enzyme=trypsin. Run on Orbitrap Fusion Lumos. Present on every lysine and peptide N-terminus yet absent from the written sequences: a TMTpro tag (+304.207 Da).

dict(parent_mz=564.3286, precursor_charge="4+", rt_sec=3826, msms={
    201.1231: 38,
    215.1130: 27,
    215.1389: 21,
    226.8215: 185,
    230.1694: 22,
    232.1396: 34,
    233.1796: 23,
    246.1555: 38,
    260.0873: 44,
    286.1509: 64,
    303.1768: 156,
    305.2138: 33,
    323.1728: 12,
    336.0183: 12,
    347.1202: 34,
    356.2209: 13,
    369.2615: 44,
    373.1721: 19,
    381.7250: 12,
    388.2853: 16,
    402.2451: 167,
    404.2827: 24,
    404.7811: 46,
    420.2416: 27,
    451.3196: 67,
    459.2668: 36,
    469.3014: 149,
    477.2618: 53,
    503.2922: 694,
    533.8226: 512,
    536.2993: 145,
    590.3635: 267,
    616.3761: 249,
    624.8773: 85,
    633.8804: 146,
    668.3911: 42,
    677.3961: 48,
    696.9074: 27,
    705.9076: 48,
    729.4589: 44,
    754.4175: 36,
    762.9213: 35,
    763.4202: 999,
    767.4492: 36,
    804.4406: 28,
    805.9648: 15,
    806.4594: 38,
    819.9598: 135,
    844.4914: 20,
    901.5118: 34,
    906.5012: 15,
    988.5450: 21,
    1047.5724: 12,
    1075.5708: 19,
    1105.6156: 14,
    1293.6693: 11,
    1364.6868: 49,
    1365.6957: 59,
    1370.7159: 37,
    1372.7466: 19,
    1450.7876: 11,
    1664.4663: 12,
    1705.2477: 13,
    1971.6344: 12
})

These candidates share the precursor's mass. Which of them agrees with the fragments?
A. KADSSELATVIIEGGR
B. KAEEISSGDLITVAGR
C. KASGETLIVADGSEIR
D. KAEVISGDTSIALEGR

KAEEISSGDLITVAGR, choice B. The number of matched b and y ions is 6 for A, 20 for B, 2 for C and 4 for D.

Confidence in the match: confident, 99%
Peaks accounted for:
* 201.12 = int IS
* 215.11 = y2-NH3
* 215.14 = int IT
* 232.14 = y2
* 260.09 = int SGD
* 286.15 = y3-NH3
* 303.18 = y3
* 305.21 = tag ion
* 347.12 = int SSGD
* 369.26 = b1++
* 373.17 = int SGDL
* 402.25 = y4
* 404.78 = b2++
* 469.30 = b3++
* 503.29 = y5
* 533.82 = b4++
* 590.36 = b5++
* 616.38 = y6
* 624.88 = b6-H2O++
* 633.88 = b6++
* 668.39 = b7-H2O++
* 677.40 = b7++
* 696.91 = b8-H2O++
* 705.91 = b8++
* 729.46 = y7
* 754.42 = b9-H2O++
* 763.42 = b9++
* 819.96 = b10++
* 844.49 = y8
* 901.51 = y9
* 988.55 = y10
* 1075.57 = y11